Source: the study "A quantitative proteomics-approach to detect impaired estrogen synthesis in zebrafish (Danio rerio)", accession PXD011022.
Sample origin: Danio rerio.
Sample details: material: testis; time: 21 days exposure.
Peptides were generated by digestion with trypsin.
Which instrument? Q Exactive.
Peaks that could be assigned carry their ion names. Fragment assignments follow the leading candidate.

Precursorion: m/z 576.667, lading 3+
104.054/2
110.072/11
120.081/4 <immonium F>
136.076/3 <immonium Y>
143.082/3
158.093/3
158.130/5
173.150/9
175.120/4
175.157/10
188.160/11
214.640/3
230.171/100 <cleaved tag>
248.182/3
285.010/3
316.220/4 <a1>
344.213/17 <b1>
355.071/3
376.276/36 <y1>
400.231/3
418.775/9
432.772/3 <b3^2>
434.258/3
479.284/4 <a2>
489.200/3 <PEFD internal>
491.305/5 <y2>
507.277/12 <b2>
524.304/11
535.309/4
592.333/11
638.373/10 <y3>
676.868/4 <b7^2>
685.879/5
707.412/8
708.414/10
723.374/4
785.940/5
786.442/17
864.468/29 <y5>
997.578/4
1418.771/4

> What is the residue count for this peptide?
8 residues long.

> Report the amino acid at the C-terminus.
Lysine, i.e. K.

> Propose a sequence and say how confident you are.
1) [+229.1629]-NYK[+229.1629]PEFDK[+229.1629], near certain, 99%